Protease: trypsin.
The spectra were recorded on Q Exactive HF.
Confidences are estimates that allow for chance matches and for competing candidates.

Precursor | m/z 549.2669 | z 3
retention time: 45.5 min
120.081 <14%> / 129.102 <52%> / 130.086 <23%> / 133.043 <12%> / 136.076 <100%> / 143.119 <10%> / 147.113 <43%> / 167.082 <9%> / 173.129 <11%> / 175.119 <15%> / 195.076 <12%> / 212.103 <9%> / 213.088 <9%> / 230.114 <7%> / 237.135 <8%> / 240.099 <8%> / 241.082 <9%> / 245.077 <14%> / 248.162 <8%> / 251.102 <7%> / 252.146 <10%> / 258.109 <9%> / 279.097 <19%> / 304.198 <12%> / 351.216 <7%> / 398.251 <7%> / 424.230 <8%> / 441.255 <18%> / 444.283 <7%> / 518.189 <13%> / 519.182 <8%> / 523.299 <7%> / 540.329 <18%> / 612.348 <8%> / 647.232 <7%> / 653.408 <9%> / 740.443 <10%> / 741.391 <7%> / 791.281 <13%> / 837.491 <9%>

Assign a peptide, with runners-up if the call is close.
QEYDESGPSIVHR[Deamidated]K - high, 90%

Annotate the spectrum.
| m/z | ion |
|---|---|
| 129.102 | y1-H2O |
| 130.086 | y1-NH3 |
| 136.076 | immonium Y |
| 147.113 | y1 |
| 230.114 | a2 |
| 237.135 | int. VH |
| 240.099 | b2-H2O |
| 241.082 | b2-NH3 |
| 245.077 | int. DE |
| 251.102 | int. YD-CO |
| 258.109 | b2 |
| 279.097 | int. YD |
| 304.198 | y2 |
| 424.230 | y3-NH3 |
| 441.255 | y3 |
| 518.189 | b4-H2O |
| 523.299 | y4-NH3 |
| 540.329 | y4 |
| 647.232 | b5-H2O |
| 653.408 | y5 |
| 740.443 | y6 |
| 791.281 | b7-H2O |
| 837.491 | y7 |

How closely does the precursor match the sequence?
The m/z should be 549.2654 in theory, so the error is +2.7 ppm.

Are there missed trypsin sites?
Missed cleavages: none.

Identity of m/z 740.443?
The ion at m/z 740.443 is y6, corresponding to the last 6 residues (SIVHRK), charge 1+.